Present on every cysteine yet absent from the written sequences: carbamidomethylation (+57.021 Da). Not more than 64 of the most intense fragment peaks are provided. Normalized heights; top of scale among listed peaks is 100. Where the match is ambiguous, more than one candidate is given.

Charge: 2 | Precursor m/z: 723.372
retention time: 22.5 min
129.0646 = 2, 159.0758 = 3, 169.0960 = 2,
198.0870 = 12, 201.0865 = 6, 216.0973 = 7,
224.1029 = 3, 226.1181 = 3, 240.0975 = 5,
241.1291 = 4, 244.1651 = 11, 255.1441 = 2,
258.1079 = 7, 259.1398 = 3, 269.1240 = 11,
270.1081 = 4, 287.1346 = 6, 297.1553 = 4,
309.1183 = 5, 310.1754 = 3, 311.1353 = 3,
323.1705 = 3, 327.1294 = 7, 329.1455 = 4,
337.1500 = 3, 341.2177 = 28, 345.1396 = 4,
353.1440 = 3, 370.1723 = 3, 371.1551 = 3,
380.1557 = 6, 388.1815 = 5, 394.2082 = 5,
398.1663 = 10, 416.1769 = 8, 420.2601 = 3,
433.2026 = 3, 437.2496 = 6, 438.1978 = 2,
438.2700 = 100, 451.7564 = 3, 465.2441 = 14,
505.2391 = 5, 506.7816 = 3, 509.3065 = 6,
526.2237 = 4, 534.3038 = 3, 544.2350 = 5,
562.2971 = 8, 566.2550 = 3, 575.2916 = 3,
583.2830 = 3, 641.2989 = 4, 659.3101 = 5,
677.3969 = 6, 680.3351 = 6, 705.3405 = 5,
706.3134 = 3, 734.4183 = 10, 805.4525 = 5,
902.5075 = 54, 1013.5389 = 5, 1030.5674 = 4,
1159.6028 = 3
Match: AGSAEQPAGPAAPPPK
Certainty: near certain, 99%
PTMs: none
Molecular formula: C63H100N18O21
Share of listed intensity explained: 78%
From protein: Formin-like protein 1 (FMNL1, O95466)
Taxon: Homo sapiens
Observed mass: 1444.729 Da
Residues whose order the peaks leave open: A1-G2, P10-A11, P15-K16
Peak labels: 129.0646 = b2, 159.0758 = internal SA, 169.0960 = internal PA, 198.0870 = b3-H2O, 201.0865 = internal AE, 216.0973 = b3, 226.1181 = internal QP, 240.0975 = internal EQ-H2O, 244.1651 = y2, 258.1079 = internal EQ, 259.1398 = a4, 269.1240 = b4-H2O, 287.1346 = b4, 297.1553 = internal QPA, 311.1353 = internal AEQ-H2O, 323.1705 = internal PAGP, 329.1455 = internal AEQ, 341.2177 = y3, 345.1396 = internal GSAE, 388.1815 = a5, 394.2082 = internal PAGPA, 398.1663 = b5-H2O, 416.1769 = b5, 420.2601 = y4-H2O, 438.2700 = y4, 451.7564 = y10++, 465.2441 = internal PAGPAA, 509.3065 = y5, 526.2237 = b6-H2O, 544.2350 = b6, 677.3969 = y7, 734.4183 = y8, 805.4525 = y9, 902.5075 = y10, 1013.5389 = y11-NH3, 1030.5674 = y11, 1159.6028 = y12

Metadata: The sample comes from Homo sapiens. Sample details: clinical group: histologically normal; time: adult; material: B cells; extract: basic reversed-phase peptide fractionation; method: basic reversed-phase fractionation, LTQ Orbitrap Elite; fraction: 11. How were the ions fragmented? By HCD.